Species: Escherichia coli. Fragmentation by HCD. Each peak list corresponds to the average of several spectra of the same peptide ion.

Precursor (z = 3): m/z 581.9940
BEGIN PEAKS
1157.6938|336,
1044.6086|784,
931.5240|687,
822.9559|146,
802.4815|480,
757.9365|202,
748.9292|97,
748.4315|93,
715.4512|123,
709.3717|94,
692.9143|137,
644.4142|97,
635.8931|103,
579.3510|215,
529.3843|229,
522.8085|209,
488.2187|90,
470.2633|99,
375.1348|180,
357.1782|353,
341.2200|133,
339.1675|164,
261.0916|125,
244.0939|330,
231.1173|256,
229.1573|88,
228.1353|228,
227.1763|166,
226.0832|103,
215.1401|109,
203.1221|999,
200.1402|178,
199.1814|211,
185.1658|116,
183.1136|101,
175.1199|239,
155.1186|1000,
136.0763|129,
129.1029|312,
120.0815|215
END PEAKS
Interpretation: VMENLLLESADKLLR [firm, 99%]
Molecular formula: C76H134N20O24S; Intensity explained: 76%; Bond coverage: 12 of 14; Protein match: Zinc chaperone YjiA (yjiA, P24203); Location: 243-257; Taxon: Escherichia coli; Order taken from the database: K12-L14
Fragment ions: 175.1199 = y1; 199.1814 = internal LL-CO; 200.1402 = internal NL-CO; 203.1221 = a2; 226.0832 = internal EN-H2O; 227.1763 = internal LL; 228.1353 = internal NL; 231.1173 = b2; 244.0939 = internal EN; 261.0916 = internal ME; 339.1675 = internal ENL-H2O; 341.2200 = internal NLL; 357.1782 = internal ENL; 375.1348 = internal MEN; 470.2633 = internal ENLL; 488.2187 = internal MENL; 522.8085 = y9^2; 529.3843 = y4; 579.3510 = y10^2; 635.8931 = y11^2; 644.4142 = y5; 692.9143 = y12^2; 715.4512 = y6; 748.4315 = y13-H2O^2; 748.9292 = y13-NH3^2; 802.4815 = y7; 822.9559 = y14^2; 931.5240 = y8; 1044.6086 = y9; 1157.6938 = y10